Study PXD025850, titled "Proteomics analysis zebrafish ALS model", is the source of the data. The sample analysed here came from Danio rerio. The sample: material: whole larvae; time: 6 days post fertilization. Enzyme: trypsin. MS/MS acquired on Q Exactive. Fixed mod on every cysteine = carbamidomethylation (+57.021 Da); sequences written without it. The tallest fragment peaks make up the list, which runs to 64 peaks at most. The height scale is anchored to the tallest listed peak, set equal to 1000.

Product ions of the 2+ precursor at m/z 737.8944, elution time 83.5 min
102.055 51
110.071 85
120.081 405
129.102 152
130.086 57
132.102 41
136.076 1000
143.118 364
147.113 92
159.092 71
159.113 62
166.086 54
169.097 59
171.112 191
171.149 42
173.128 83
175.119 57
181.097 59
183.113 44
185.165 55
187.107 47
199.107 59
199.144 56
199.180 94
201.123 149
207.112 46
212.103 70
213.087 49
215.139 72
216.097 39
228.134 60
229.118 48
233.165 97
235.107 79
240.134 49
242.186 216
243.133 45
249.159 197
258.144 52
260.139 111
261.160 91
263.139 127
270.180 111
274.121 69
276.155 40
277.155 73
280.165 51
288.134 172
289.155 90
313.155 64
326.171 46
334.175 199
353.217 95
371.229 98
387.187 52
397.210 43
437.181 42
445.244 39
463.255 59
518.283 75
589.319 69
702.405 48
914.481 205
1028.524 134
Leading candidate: VAYINPDLALEEK, probability 0.99
Mods: none
Molecular formula: C67H107N15O22
Precursor mass error: +1.9 ppm
Matched intensity: 43%
Backbone bonds with an ion: 9 of 12
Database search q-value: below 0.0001
From protein: Stress-induced-phosphoprotein 1 (stip1, Q5RKM3)
Observed mass: 1473.774 Da
Residues whose order the peaks leave open: V1-A2, P6-D7, L10-E11
Peak labels: immonium Y 136.08 | a2 143.12 | y8 914.48 | b3 334.18 | b2 171.11 | y1-H2O 129.10 | y9 1028.52 | y1 147.11 | y4 518.28 | y5 589.32 | y1-NH3 130.09 | y2-H2O 258.14 | y3-H2O 387.19 | immonium E 102.06 | y6 702.41 | internal PDL 326.17 | internal PDLA 397.21 | y2 276.16